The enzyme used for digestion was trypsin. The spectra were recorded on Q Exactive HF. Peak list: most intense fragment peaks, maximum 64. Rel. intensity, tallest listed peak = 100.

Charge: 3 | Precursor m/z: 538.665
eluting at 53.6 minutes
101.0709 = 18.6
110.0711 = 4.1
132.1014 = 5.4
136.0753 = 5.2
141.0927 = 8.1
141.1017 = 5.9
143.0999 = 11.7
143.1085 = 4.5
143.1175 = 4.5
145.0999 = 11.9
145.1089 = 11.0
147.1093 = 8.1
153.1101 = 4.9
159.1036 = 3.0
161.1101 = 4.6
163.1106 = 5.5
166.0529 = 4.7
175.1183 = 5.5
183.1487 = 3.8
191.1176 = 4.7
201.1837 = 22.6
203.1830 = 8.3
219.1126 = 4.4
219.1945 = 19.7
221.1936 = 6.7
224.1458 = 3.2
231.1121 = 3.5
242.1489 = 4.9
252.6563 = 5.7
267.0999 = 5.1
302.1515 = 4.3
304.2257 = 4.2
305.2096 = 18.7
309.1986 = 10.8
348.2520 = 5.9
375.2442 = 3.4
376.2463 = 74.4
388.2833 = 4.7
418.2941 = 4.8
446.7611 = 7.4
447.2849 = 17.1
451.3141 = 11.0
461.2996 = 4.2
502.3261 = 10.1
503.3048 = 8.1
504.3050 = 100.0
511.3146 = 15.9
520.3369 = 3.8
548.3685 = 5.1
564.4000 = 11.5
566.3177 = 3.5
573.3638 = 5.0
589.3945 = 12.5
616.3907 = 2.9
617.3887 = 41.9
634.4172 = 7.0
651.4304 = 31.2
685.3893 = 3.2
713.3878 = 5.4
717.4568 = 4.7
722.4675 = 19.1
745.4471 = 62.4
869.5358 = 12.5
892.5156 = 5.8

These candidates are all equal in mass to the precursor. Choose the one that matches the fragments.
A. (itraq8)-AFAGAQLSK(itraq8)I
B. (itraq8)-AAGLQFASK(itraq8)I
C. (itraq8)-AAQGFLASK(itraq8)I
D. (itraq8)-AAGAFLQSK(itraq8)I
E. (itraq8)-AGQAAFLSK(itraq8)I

Pick B, (itraq8)-AAGLQFASK(itraq8)I. Ion types: b and y; matched: 4 for A, 11 for B, 7 for C, 6 for D and 4 for E.

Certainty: 99%
Ions assigned:
101.07: immonium Q
132.10: y1
191.12: int(FA-CO)
219.11: int(FA)
242.15: int(LQ)
305.21: intact tag
348.25: a1
376.25: b1
447.28: b2
502.33: int(SK(itraq8)-H2O)
504.31: b3
520.34: int(SK(itraq8))
564.40: y2
589.39: a4
617.39: b4
651.43: y3
717.46: a5
722.47: y4
745.45: b5
869.54: y5
892.52: b6